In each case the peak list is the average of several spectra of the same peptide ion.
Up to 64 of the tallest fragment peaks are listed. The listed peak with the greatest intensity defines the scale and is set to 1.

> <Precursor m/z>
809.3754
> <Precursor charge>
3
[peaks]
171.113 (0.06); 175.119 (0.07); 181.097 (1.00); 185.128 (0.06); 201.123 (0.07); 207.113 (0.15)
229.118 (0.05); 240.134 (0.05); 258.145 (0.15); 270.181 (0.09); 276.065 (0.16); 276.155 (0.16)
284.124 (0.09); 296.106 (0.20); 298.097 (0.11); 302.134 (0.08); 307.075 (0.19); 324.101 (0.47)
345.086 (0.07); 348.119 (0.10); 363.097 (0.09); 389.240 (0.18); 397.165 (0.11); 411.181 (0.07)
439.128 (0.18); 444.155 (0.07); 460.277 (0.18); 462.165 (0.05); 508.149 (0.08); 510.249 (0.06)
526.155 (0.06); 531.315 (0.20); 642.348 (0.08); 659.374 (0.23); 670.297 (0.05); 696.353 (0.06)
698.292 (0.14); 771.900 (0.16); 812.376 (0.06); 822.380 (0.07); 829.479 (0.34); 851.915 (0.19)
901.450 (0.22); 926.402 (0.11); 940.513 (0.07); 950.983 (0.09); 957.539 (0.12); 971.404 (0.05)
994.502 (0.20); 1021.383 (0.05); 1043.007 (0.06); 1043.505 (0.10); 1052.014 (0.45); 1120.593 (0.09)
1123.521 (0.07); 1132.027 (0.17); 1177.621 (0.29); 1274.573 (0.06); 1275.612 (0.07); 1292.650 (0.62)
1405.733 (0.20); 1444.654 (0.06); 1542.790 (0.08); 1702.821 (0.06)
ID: YC(cam)DSVVC(cam)HIN(deam)GYQGIQAALEK
Posterior probability: 99%
Modified residues: carbamidomethylation on C2, carbamidomethylation on C7 and deamidation on N10
Molecular formula: C104H160N28O35S2
Theoretical neutral mass: 2425.1042 Da
Bonds covered: 18 of 20
Ion assignments: y12 at 1292.650; b2 at 324.101; y19^2 at 1052.014; y8 at 829.479; y11 at 1177.621; y6 at 659.374; y16^2 at 901.450; y5 at 531.315; y18^2 at 994.502; y13 at 1405.733; a2 at 296.106; y15^2 at 851.915; b3 at 439.128; y3 at 389.240; y4 at 460.277; y20^2 at 1132.027; C(cam)D internal at 276.065; y14^2 at 771.900; y2 at 276.155; y2-18 at 258.145; y9 at 957.539; C(cam)H internal at 298.097; VC(cam)H internal at 397.165; y19-17^2 at 1043.505; C(cam)DS internal at 363.097; y10 at 1120.593; DSV-18 internal at 284.124; y17^2 at 950.983; y6-17 at 642.348; y14 at 1542.790; b4-18 at 508.149; DSV internal at 302.134; y9-17 at 940.513; IN(deam)-28 internal at 201.123; C(cam)HI internal at 411.181; y12-17 at 1275.612; y20-17^2 at 1123.521; C(cam)DS-18 internal at 345.086; AL internal at 185.128; GI internal at 171.113; b4 at 526.155; y19-18^2 at 1043.007; y15 at 1702.821; VC(cam)HI internal at 510.249; C(cam)DSV internal at 462.165; IN(deam) internal at 229.118; b8 at 1021.383

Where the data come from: Source species: Escherichia coli. The peptide ions were fragmented by HCD.